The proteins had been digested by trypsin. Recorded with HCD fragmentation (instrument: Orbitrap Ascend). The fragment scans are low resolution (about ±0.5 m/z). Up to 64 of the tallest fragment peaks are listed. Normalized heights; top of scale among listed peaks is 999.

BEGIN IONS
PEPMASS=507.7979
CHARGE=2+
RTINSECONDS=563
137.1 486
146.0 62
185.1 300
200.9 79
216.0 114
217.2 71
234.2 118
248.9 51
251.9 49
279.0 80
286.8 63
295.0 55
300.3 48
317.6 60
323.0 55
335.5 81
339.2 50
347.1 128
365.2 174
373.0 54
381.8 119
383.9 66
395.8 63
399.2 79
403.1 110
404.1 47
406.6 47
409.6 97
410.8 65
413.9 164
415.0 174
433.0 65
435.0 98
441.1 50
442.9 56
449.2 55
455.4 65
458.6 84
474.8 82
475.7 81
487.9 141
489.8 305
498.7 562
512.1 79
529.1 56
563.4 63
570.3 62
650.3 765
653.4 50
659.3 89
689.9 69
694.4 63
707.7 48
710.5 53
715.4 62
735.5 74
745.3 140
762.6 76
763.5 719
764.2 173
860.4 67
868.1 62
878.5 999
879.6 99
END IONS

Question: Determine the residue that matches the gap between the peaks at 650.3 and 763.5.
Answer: The residue matching the gap of 113.2 is leucine or isoleucine (L/I), residue mass 113.1.

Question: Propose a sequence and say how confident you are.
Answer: K[Label:13C(6)15N(2)]DISQNK[Label:13C(6)15N(2)]R[Label:13C(6)15N(4)] 0.99

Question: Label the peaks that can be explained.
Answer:
y1: 185.1
b2-H2O: 234.2
b3-H2O: 347.1
b3: 365.2
prec-H2O²⁺: 498.7
y5: 650.3
b6: 694.4
y6-H2O: 745.3
y6: 763.5
y7-H2O: 860.4
y7: 878.5
y7 isotope: 879.6

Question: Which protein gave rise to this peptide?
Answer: Heat shock 70 kDa protein 1-like (HSPA1L, P34931), residues 253 to 260; it is shared, with other genes numbering 1.

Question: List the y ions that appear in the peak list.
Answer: y1, y5, y6 and y7.

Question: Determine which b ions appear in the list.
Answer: b3 and b6.

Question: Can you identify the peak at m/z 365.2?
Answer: The peak at m/z 365.2 is b3: the first 3 residues (KDI), charge 1+.